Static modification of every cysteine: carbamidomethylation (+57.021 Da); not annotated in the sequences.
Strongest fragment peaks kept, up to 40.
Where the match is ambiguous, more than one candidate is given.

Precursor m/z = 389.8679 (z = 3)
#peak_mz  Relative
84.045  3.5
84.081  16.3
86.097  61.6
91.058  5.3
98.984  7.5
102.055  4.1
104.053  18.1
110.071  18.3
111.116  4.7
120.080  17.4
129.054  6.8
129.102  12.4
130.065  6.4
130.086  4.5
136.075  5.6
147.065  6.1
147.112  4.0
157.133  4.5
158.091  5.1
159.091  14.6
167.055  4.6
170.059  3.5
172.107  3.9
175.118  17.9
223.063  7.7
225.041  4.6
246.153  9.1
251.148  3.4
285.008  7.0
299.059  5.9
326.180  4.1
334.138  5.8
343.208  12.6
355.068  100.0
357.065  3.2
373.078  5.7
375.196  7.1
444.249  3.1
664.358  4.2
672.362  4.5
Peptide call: MNLHDLTPAR
Probability: 0.99
Runners-up: none found
Modified residues: none; Chemical formula: C49H82N16O15S; Theoretical neutral mass: 1166.5866 Da; Precursor mass error: -4.1 ppm; Explained intensity: 36%; From protein: Large ribosomal subunit protein uL15 (rplO, A0A0K2G9M5); Location: 1-10; Observed mass: 1166.582 Da; Order not fixed by the main ion series: M1-H4, D5-L6
Assigned peaks:
imm L/I 86.097
imm M 104.053
imm H 110.071
y1-NH3 158.091
y3++ 172.107
y1 175.118
y2 246.153
y3-NH3 326.180
y3 343.208
y4 444.249
y6 672.362

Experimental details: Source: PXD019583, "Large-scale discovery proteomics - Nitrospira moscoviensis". Organism: Nitrospira moscoviensis. Conditions of this sample: run type: fraction series; strain: M-1; genome: NZ_CP011801.1; material: cells; medium: NOB mineral salts medium with nitrite; setting: membrane bioreactor, steady state; extract: soluble protein fraction, high pH reversed-phase fractionated; fraction: high pH fraction 4. Cleavage enzyme: trypsin. The mass spectrometer used for acquisition was Q Exactive.